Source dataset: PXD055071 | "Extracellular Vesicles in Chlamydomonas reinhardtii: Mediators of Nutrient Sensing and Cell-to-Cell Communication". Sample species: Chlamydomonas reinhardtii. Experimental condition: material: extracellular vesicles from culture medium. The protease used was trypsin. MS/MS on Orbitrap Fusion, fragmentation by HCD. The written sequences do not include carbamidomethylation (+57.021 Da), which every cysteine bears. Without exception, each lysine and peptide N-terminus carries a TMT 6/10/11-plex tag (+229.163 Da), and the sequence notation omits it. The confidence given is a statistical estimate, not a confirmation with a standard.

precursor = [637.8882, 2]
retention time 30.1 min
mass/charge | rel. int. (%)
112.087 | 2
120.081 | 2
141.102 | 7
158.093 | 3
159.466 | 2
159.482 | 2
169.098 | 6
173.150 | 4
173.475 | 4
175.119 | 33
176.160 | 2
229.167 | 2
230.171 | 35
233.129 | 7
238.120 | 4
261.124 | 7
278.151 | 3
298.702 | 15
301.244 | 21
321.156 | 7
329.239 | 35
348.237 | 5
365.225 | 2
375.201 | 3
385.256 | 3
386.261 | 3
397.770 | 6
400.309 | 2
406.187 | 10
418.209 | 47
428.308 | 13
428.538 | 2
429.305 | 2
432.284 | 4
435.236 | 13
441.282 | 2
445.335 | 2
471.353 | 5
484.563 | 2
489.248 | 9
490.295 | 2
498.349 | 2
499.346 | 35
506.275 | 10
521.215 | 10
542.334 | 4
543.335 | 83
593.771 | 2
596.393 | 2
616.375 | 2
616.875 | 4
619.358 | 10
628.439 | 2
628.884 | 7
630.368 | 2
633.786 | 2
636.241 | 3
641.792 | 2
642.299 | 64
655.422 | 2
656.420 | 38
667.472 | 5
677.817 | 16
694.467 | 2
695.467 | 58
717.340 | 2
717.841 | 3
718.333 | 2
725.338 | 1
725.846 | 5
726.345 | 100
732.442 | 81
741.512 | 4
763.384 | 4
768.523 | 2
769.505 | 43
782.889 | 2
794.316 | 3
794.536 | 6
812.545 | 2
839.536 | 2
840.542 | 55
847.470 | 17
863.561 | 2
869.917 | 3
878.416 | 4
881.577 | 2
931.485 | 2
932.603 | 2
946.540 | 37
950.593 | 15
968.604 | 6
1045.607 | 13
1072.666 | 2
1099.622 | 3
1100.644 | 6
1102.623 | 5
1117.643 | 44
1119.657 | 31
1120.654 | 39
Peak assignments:
  175.119 y1
  435.236 y3
  506.275 y4
  619.358 y5
  732.442 y6
  847.470 y7
  946.540 y8
  329.239 b1
  428.308 b2
  543.335 b3
  656.420 b4
  769.505 b5
  840.542 b6
  158.093 y1-NH3
  321.156 y2-NH3
  418.209 y3-NH3
  489.248 y4-NH3
  301.244 a1
  400.309 a2
  741.512 a5
  812.545 a6
  628.884 parent-H2O++
  141.102 int AP-CO
  169.098 int AP
  233.129 int PY-CO
  261.124 int PY
  112.087 imm(R-NH3)
  230.171 cleaved tag
Candidate: VVDLLAPYR
Certainty: secure, 99%
PTMs: only the fixed ones; Bonds covered: 7 of 8; Observed mass: 1273.762 Da; Order not shown by the fragments: P7-Y8